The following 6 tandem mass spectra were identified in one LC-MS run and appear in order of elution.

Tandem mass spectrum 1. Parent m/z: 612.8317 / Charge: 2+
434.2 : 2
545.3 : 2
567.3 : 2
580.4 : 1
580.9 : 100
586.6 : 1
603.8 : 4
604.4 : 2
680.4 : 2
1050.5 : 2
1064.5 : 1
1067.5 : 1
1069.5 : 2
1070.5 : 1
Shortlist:
* [TMTpro]-M[Oxidation]VEIQER (very likely)
Labelled peaks: 603.8 is p-18^2+, 680.4 is b(3), 1050.5 is b(6)

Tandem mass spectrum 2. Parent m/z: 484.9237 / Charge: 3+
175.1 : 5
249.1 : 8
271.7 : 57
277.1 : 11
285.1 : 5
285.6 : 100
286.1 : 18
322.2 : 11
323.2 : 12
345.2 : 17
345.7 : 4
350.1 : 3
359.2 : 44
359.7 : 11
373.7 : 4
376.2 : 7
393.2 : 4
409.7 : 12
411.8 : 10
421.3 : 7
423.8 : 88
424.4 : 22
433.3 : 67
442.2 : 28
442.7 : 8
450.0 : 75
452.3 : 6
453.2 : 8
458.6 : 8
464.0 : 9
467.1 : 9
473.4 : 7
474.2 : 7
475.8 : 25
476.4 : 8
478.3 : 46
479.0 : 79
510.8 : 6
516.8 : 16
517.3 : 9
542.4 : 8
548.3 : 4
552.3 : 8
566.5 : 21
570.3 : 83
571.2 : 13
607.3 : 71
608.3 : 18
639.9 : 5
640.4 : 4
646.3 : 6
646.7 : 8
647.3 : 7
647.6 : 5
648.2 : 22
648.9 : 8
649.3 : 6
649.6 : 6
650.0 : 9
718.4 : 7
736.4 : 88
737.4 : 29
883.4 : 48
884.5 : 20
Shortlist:
* [TMTpro]-AGHFEEGVFR (near certain)
Labelled peaks: 175.1 is y(1), 285.6 is b(3)^2+, 322.2 is y(2), 359.2 is b(4)^2+, 376.2 is b(1), 421.3 is y(3), 423.8 is b(5)^2+, 433.3 is b(2), 442.2 is y(7)^2+, 478.3 is y(4), 479.0 is p-18^3+, 510.8 is y(8)^2+, 516.8 is b(7)^2+, 542.4 is a(3), 552.3 is b(3)-18, 566.5 is b(8)^2+, 570.3 is b(3), 571.2 is b(3) iso1, 607.3 is y(5), 608.3 is y(5) iso1, 639.9 is b(9)^2+, 718.4 is y(6)-18, 736.4 is y(6), 737.4 is y(6) iso1, 883.4 is y(7), 884.5 is y(7) iso1

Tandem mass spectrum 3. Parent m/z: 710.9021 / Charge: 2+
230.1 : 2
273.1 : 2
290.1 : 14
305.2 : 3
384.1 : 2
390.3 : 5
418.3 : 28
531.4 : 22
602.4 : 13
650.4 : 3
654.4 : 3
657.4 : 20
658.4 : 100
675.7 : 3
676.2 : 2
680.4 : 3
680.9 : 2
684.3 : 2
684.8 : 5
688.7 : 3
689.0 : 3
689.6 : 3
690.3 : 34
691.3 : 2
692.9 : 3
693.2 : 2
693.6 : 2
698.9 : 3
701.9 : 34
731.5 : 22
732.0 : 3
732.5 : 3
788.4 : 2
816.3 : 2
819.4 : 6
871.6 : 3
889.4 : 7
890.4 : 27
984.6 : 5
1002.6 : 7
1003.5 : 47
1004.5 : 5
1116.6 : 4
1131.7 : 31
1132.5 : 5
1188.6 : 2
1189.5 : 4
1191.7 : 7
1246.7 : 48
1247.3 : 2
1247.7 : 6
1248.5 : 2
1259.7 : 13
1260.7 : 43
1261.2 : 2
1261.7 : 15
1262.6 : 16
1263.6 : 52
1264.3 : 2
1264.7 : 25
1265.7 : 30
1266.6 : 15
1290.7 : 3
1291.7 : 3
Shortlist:
* [TMTpro]-LIAEGTIEDR (near certain)
Labelled peaks: 273.1 is y(2)-17, 290.1 is y(2), 390.3 is a(1), 418.3 is b(1), 531.4 is b(2), 602.4 is b(3), 690.3 is y(6), 691.3 is y(6) iso1, 701.9 is p-18^2+, 731.5 is b(4), 788.4 is b(5), 819.4 is y(7), 871.6 is b(6)-18, 889.4 is b(6), 890.4 is y(8), 984.6 is b(7)-18, 1002.6 is b(7), 1003.5 is y(9), 1004.5 is y(9) iso1, 1131.7 is b(8), 1132.5 is b(8) iso1, 1246.7 is b(9)

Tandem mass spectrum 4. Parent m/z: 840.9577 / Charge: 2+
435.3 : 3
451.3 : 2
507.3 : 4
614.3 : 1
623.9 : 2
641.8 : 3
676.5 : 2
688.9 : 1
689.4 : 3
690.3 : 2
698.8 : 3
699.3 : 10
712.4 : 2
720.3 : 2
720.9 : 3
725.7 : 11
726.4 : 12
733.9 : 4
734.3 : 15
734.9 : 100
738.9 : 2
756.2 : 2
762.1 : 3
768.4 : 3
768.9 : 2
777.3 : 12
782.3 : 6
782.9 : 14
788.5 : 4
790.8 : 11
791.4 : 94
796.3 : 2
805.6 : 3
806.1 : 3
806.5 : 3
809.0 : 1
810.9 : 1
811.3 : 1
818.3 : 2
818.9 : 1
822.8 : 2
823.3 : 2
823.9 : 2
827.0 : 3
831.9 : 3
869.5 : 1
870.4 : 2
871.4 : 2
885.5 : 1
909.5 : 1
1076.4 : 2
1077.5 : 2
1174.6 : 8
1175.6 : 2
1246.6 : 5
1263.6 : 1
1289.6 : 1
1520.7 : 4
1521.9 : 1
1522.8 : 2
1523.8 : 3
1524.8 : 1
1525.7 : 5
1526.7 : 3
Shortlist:
* [TMTpro]-SDHQIFVDLFR (very likely)
Labelled peaks: 435.3 is y(3), 507.3 is b(2), 796.3 is y(6), 831.9 is p-18^2+, 1174.6 is y(9), 1175.6 is y(9) iso1, 1246.6 is b(8)

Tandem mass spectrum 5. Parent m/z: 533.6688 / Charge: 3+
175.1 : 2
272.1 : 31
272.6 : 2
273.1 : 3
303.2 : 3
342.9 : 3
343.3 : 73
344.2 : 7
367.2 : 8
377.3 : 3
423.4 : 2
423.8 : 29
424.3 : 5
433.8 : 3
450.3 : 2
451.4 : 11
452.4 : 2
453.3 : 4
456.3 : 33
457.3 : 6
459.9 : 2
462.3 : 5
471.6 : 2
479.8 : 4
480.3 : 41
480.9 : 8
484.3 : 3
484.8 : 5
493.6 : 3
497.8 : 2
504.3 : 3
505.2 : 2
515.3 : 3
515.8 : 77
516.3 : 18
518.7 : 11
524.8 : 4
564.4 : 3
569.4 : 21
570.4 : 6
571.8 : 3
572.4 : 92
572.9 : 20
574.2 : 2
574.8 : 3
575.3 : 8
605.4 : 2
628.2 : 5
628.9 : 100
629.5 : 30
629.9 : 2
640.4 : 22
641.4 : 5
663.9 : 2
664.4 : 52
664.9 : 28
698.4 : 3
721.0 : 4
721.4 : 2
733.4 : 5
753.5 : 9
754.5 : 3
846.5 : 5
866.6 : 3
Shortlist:
* [TMTpro]-TQAQLLALLAPR (near certain)
Labelled peaks: 175.1 is y(1), 272.1 is y(2), 343.3 is y(3), 377.3 is y(7)^2+, 423.8 is b(5)^2+, 433.8 is y(8)^2+, 456.3 is y(4), 457.3 is y(4) iso1, 480.3 is b(6)^2+, 515.8 is b(7)^2+, 569.4 is y(5), 570.4 is y(5) iso1, 572.4 is b(8)^2+, 628.9 is b(9)^2+, 640.4 is y(6), 641.4 is y(6) iso1, 664.4 is b(10)^2+, 733.4 is b(4), 753.5 is y(7), 754.5 is y(7) iso1, 846.5 is b(5), 866.6 is y(8)

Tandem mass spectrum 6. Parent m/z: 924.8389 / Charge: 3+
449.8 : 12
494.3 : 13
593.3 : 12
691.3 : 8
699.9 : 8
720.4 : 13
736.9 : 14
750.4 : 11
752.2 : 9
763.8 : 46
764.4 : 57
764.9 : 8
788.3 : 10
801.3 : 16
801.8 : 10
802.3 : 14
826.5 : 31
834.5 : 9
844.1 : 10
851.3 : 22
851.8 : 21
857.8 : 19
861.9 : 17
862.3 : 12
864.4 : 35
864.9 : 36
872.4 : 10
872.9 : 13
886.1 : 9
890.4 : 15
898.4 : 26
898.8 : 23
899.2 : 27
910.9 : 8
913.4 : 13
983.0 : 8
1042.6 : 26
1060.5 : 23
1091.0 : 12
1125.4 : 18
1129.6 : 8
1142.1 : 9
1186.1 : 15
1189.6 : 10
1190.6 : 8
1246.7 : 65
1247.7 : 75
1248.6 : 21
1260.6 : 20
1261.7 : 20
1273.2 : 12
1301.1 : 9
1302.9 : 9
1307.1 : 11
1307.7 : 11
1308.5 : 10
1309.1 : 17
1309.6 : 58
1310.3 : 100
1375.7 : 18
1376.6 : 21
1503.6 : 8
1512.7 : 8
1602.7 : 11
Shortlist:
* [TMTpro]-WGALTTALAAHEPVQITDSFLAR (very likely)
Labelled peaks: 593.3 is y(5), 691.3 is y(6)-17, 699.9 is b(11)^2+, 764.4 is b(12)^2+, 861.9 is b(14)^2+, 910.9 is y(17)-18^2+, 983.0 is b(16)^2+, 1091.0 is b(18)^2+, 1189.6 is b(9), 1190.6 is b(9) iso1, 1246.7 is y(11), 1260.6 is b(10), 1261.7 is b(10) iso1, 1375.7 is y(12), 1512.7 is y(13)

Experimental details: Sample: Streptomyces formicae. The sample: material: whole-cell biomass; medium: SFM agar; time: 5 days growth. The protein sample was treated with trypsin for digestion. Acquisition details: instrument Orbitrap Eclipse, fragmentation CID. Expect fragment mass errors of up to 0.5 m/z.